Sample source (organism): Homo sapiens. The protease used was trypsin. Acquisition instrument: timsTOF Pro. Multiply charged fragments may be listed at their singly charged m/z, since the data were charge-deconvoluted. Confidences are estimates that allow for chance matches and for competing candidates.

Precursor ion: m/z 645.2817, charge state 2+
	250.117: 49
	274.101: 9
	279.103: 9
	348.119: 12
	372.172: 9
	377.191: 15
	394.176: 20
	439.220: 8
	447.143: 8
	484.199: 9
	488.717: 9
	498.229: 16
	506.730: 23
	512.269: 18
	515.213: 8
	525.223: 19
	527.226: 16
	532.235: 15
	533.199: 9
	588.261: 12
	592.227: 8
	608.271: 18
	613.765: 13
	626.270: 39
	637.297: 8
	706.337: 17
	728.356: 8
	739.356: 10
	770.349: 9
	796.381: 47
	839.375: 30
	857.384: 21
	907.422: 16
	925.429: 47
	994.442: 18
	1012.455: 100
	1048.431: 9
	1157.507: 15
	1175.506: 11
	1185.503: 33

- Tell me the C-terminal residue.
  Histidine, symbol H.

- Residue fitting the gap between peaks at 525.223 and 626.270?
  Peak-to-peak difference 101.047; matches threonine (T), residue mass 101.048.

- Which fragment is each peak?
  a2: 250.12
b3-NH3: 348.12
y3: 394.18
y9 2+: 506.73
y4: 525.22
b5-H2O: 533.20
y10 2+: 588.26
y5-H2O: 608.27
y5: 626.27
y6: 739.36
y7: 796.38
y8-H2O: 907.42
y8: 925.43
y9-H2O: 994.44
y9: 1012.46
y10-H2O: 1157.51
y10: 1175.51

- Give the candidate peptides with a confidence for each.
  NYSEGLTMHTH
ID confidence: 99%

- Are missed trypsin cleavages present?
  No, none.

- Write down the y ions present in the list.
  y3, y4, y5, y6, y7, y8, y9 and y10.

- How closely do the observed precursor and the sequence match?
  We calculate m/z 645.2826, so the error is -1.4 ppm.

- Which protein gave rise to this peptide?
  Protein transport protein Sec31A (SEC31A, O94979), residues 1181 to 1191.